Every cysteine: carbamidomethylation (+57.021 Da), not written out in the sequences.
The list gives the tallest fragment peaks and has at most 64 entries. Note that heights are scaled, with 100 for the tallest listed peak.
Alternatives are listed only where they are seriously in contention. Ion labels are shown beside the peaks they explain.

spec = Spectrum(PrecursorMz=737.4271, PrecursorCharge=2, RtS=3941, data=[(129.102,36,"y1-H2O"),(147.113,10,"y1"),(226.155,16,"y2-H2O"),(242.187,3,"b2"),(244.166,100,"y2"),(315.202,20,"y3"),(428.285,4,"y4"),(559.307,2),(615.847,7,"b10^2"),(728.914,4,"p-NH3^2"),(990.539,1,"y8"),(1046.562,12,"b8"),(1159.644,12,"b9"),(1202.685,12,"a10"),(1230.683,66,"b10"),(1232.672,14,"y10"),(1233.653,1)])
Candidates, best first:
1. LKEIYRNEIAPK: 0.99
Mods: none | Chemical formula: C67H112N18O19 | Calculated mass: 1472.8351 Da | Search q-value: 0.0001 | Source protein: Large ribosomal subunit protein uL5 (rplE, Q88QM3) | Observed mass: 1472.840 Da | Order not fixed by the main ion series: L1-K2, E3-I4, Y5-E8

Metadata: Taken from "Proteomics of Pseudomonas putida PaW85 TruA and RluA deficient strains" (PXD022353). Organism of origin: Pseudomonas putida KT2440. Conditions of this sample: strain: PaW85 (KT2440 isogenic); material: whole cells; genotype: rluA deletion; medium: M9 glucose + casamino acids; time: mid-log phase. Peptides were produced with trypsin as the protease. Measured on LTQ Orbitrap XL.